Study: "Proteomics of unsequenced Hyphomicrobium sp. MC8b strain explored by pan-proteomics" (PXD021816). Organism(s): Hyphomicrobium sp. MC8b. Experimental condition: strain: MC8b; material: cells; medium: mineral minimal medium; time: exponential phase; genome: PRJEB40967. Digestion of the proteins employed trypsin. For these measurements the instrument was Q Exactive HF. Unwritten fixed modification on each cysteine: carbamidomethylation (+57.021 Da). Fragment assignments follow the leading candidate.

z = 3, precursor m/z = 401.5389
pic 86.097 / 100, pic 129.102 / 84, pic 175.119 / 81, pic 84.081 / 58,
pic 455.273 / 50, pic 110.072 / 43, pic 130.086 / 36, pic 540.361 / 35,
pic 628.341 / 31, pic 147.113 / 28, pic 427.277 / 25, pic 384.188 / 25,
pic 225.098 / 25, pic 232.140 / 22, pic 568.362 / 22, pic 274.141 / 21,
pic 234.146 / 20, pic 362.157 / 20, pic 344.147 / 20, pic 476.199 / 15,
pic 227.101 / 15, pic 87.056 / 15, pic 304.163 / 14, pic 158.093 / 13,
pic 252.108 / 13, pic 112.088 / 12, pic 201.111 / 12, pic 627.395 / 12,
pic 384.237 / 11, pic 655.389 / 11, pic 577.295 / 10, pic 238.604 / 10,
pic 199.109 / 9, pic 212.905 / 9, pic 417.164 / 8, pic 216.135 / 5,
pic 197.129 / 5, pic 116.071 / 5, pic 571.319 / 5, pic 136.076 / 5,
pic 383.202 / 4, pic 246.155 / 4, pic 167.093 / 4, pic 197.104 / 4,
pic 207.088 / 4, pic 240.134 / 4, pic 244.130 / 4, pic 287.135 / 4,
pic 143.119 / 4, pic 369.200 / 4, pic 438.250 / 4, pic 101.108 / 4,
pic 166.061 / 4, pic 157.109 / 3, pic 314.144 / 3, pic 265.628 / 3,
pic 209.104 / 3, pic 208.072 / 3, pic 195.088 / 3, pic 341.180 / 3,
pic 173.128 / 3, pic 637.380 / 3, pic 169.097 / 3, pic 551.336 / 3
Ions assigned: [(175.119, "y1 +R"), (304.163, "y2 +E"), (201.111, "y3(2+) +P"), (571.319, "y5 +GL"), (628.341, "y6 +G"), (225.098, "b2 +SH"), (362.157, "b3 +H"), (476.199, "b4 +N"), (238.604, "b4(2+)"), (157.109, "y1-H2O"), (158.093, "y1-NH3"), (287.135, "y2-NH3"), (383.202, "y3-H2O"), (384.188, "y3-NH3"), (207.088, "b2-H2O"), (344.147, "b3-H2O"), (197.104, "a2"), (199.109, "int PE-CO"), (227.101, "int PE"), (252.108, "int HN"), (86.097, "Imm-L/I"), (87.056, "Imm-N"), (110.072, "Imm-H"), (112.088, "Imm-R-NH3")]
Suggested sequence: SHHNVGGLPER
Assignment confidence: 0.99
Not ruled out: none close
Theoretical neutral mass: 1201.5952 Da
Precursor error: -0.3 ppm
Bonds covered: 8 of 10
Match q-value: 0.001
Observed mass: 1201.595 Da
Residues whose order the peaks leave open: S1-H2, G7-L8